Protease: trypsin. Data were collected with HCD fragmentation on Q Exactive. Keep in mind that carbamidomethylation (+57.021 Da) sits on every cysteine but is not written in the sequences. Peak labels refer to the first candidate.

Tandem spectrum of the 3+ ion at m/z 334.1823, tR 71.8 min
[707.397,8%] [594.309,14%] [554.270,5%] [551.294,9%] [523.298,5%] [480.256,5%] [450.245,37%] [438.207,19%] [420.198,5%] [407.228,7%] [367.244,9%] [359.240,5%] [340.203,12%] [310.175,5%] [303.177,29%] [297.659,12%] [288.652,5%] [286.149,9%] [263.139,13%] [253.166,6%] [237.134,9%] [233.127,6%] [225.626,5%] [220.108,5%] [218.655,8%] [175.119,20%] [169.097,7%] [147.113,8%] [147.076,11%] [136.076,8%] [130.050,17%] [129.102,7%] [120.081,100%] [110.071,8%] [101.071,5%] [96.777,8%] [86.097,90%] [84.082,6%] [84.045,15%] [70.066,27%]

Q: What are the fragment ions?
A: 120.08 -> Imm-F, 86.10 -> Imm-L/I, 450.25 -> y3, 303.18 -> y2, 175.12 -> y1, 438.21 -> b5, 84.05 -> Imm-Q-NH3, 237.13 -> b2, 551.29 -> b6, 286.15 -> y2-NH3, 110.07 -> Imm-H, 225.63 -> y3++, 523.30 -> a6, 420.20 -> b5-H2O, 101.07 -> Imm-Q

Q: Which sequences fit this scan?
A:
- VHGSGLFQR: confident